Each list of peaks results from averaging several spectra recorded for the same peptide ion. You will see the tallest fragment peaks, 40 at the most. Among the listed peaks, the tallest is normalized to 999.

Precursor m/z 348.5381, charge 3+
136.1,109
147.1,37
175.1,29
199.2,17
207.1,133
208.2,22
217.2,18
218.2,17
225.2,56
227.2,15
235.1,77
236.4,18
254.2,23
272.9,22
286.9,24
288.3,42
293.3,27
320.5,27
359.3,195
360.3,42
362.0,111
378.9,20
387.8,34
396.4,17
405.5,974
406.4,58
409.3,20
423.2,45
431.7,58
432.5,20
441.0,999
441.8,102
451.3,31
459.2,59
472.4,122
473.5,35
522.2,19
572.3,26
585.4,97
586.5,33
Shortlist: {"YASHLIALR": "99%"}
Mods: none
Calculated mass: 1042.5924 Da
Share of listed intensity explained: 81%
Cleavages seen: 8 of 8
Protein: Ferric enterobactin transport ATP-binding protein FepC (fepC, P23878)
Stretches of unproven order: none
What each peak is:
Imm-Y: 136.1
y1: 175.1
a2: 207.1
b2: 235.1
y2: 288.3
y5^2+: 293.3
y3: 359.3
y3 M+1: 360.3
y6^2+: 362.0
y7^2+: 405.5
y8^2+: 441.0
b4: 459.2
y4: 472.4
y4 M+1: 473.5
b5: 572.3
y5: 585.4
y5 M+1: 586.5

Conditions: In terms of species, the sample is from Escherichia coli. Fragmentation was done with CID. Fragment tolerance: 0.5 m/z.